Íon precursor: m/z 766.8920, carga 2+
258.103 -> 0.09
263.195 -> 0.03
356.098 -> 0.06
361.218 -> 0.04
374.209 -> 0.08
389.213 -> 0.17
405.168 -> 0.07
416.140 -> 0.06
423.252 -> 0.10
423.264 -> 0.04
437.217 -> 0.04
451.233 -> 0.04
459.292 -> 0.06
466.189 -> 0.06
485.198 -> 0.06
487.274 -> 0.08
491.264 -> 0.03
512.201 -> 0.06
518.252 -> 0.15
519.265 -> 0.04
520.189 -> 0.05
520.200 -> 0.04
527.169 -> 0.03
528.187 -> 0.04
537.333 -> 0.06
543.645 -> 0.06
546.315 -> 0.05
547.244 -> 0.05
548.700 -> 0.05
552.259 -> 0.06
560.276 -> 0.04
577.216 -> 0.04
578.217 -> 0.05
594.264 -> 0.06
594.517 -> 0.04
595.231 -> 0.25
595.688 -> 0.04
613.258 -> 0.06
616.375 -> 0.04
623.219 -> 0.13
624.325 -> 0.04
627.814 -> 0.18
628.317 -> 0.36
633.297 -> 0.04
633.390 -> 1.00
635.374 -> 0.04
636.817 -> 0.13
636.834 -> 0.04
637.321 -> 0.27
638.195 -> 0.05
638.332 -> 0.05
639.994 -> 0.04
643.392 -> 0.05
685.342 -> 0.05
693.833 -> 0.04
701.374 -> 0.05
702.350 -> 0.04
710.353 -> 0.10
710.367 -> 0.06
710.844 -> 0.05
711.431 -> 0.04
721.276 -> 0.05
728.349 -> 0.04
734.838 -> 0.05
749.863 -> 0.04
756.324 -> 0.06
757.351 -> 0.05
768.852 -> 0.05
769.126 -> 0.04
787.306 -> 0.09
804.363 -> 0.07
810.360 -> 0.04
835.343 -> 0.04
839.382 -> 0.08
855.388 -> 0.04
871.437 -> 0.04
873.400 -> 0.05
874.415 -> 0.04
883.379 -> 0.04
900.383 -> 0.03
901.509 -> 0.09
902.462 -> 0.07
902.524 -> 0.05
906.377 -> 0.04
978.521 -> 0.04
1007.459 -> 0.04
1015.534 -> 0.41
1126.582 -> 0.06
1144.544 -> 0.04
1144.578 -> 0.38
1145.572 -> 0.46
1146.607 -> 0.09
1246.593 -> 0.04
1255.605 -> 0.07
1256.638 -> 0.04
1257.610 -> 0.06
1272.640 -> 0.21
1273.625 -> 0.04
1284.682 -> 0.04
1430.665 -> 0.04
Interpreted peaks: y3 +YLK = 423.264, y5 +PL = 633.390, y9 = 1015.534, y10 +E = 1144.578, y11 +Q = 1272.640, y11++ = 636.834, y12++ +F = 710.367, b3 +LFQ = 389.213, b4 +E = 518.252, b7 +D(-h2o)DG = 787.306, b11 = 1273.625, y5-NH3 = 616.375, y8-NH3 = 901.509, y10-H2O = 1126.582, y11-H2O++ = 627.814, y11-NH3++ = 628.317, b8-NH3 = 883.379, b11-H2O = 1255.605, a3 = 361.218, y10 13C = 1145.572
Best hit: LFQED(-h2o)DGIPLYLK
Confidence: tentative, 50%
Other contenders: LFQEDD(-h2o)GIPLYLK, speculative, 35%
Neutral mass: 1531.769 Da

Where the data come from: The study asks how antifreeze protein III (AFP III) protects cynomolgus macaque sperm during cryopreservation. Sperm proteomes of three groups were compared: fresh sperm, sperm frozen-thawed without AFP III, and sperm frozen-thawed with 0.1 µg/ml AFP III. The sample: organism: Macaca fascicularis; material: sperm. Proteins were proteolysed with trypsin. Instrument of acquisition: timsTOF Pro.